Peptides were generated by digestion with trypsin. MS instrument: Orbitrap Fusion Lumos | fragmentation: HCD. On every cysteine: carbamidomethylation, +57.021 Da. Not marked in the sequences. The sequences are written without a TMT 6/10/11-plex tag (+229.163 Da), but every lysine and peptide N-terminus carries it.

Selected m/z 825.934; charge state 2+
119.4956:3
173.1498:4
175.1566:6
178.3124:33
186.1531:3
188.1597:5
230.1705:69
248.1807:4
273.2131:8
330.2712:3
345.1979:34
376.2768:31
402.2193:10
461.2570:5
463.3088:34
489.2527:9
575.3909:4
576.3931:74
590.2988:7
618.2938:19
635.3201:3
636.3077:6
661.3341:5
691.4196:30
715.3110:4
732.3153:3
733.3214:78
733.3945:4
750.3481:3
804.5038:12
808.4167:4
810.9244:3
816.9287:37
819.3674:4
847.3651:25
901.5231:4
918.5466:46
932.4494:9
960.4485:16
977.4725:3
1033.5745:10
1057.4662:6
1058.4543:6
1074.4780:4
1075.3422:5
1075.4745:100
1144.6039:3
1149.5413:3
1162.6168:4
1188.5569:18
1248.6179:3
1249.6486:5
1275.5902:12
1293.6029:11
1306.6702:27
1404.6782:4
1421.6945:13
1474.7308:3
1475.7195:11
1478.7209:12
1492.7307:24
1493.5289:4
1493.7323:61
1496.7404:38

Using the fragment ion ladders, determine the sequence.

The uncharged mass of the precursor at m/z 825.934 (2+) is 1649.853 Da.

In the y series, reading runs from the C-terminus and begins at water plus a proton (19.018):
y1 376.2768: +357.2590 = K(+229.16)
y2 463.3088: +87.0320 = S
y3 576.3931: +113.0843 = L/I
y4 691.4196: +115.0265 = D
y5 804.5038: +113.0842 = L/I
y6 918.5466: +114.0428 = N
y7 1033.5745: +115.0279 = D
y8 1162.6168: +129.0423 = E
y9 1249.6486: +87.0318 = S
y10 1306.6702: +57.0216 = G
Delta mass, final y ion to intact peptide (MH+): 344.19 = D with the terminal +229.16

b ladder, starting at 1.007 for a proton, read from the N-terminus:
b1 345.1979: +344.1906 = D with the terminal +229.16
b2 402.2193: +57.0214 = G
b3 489.2527: +87.0334 = S
b4 618.2938: +129.0411 = E
b5 733.3214: +115.0276 = D
b6 847.3651: +114.0437 = N
b7 960.4485: +113.0834 = L/I
b8 1075.4745: +115.0260 = D
b9 1188.5569: +113.0824 = L/I
b10 1275.5902: +87.0333 = S
(MH+ - H2O) less the final b ion: 357.26 = K(+229.16)

The matched sequence, DGSEDNLDLSK, has a theoretical mass of 1649.851 Da. Telling L from I takes more than these masses.

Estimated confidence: near certain
Identified fragments: 230.1705 is tag ion, 345.1979 is b1, 376.2768 is y1, 402.2193 is b2, 461.2570 is a3, 463.3088 is y2, 489.2527 is b3, 576.3931 is y3, 590.2988 is a4, 618.2938 is b4, 691.4196 is y4, 715.3110 is b5-H2O, 733.3214 is b5, 804.5038 is y5, 816.9287 is p-H2O++, 819.3674 is a6, 847.3651 is b6, 901.5231 is y6-NH3, 918.5466 is y6, 932.4494 is a7, 960.4485 is b7, 1033.5745 is y7, 1057.4662 is b8-H2O, 1058.4543 is b8-NH3, 1075.4745 is b8, 1144.6039 is y8-H2O, 1162.6168 is y8, 1188.5569 is b9, 1249.6486 is y9, 1275.5902 is b10, 1306.6702 is y10